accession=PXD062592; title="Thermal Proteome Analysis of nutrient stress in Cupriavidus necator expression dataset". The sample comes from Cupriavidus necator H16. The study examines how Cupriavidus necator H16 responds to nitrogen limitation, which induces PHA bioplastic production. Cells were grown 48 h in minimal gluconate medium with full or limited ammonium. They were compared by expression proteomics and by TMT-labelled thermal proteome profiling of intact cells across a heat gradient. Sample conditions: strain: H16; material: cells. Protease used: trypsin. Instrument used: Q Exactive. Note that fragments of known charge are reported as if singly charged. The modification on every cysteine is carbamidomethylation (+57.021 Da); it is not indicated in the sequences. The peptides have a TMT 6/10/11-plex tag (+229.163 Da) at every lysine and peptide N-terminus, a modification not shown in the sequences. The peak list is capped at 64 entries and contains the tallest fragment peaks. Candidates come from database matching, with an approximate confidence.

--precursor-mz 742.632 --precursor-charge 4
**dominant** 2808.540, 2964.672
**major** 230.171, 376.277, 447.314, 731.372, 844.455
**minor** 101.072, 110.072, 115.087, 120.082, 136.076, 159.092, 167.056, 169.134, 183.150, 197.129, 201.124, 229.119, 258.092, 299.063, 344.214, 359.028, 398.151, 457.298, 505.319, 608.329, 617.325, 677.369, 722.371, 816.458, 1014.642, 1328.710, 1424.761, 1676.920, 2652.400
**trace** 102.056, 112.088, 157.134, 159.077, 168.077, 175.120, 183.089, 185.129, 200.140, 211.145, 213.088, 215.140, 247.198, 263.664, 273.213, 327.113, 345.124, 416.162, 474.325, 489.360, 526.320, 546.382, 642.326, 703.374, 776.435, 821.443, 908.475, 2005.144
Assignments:
ion	m/z
tag ion	230.171
int. PCS-H2O	327.113
b1	344.214
int. PCS	345.124
y1	376.277
int. PCSA	416.162
y2	447.314
b2	457.298
b3	617.325
int. PCSALL	642.326
a4	703.374
y4	722.371
b4	731.372
a5	816.458
y5	821.443
b5	844.455
y6	908.475
Best match: NLCNIPCSALLSSDITASVN[+0.9840]CAK (85%)
Modified residues: deamidation on N20
Calculated mass: 2966.4917 Da
Backbone bonds with an ion: 10 of 22
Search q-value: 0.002
From protein: Lysozyme C (LYZ, P00698)
Location: 92-114
Observed mass: 2966.499 Da
Order not fixed by the main ion series: P6-A17, N20-C21